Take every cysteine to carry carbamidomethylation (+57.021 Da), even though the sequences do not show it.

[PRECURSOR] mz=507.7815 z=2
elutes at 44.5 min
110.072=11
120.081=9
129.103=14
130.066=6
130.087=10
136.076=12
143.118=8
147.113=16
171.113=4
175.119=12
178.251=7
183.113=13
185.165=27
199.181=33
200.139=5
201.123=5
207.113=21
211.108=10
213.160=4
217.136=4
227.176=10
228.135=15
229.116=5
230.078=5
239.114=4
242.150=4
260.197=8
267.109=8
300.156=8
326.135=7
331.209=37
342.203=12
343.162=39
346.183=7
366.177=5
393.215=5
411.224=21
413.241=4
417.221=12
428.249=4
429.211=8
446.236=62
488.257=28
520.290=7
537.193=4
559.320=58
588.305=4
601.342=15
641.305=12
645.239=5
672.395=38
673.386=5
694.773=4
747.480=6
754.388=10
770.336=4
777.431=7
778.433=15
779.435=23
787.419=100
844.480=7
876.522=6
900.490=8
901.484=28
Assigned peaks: 175.119 is y1, 331.209 is y3, 446.236 is y4, 559.320 is y5, 228.135 is b2, 343.162 is b3, 429.211 is y4-NH3, 211.108 is b2-NH3, 326.135 is b3-NH3, 200.139 is a2, 201.123 is int(DL-CO), 229.116 is int(DL), 230.078 is int(ND)
Assignment: LNDLIDGVR, probability 0.99
Modifications: none
Chemical formula: C43H75N13O15
Theoretical neutral mass: 1013.5506 Da
Precursor mass error: -2.1 ppm
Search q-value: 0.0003
Source protein: Phosphate import ATP-binding protein PstB (pstB, Q2RM86)
Protein positions: 54-62
Taxon: Moorella thermoacetica
Precursor neutral mass: 1013.548 Da
Order not shown by the fragments: L1-N2, G7-V8
Looks chimeric with: LLDALAAGNR (2+, m/z 507.29): 227.176 is b2, 342.203 is b3, 346.183 is y3, 413.241 is b4, 417.221 is y4, 488.257 is y5, 601.342 is y6, 900.490 is y9

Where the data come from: Species of origin: Moorella thermoacetica ATCC 39073. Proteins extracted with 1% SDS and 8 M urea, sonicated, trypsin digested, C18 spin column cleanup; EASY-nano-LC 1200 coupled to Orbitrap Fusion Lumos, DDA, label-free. Sample conditions: strain: ATCC 39073. The digest was prepared with trypsin. Instrument: Orbitrap Fusion Lumos, HCD.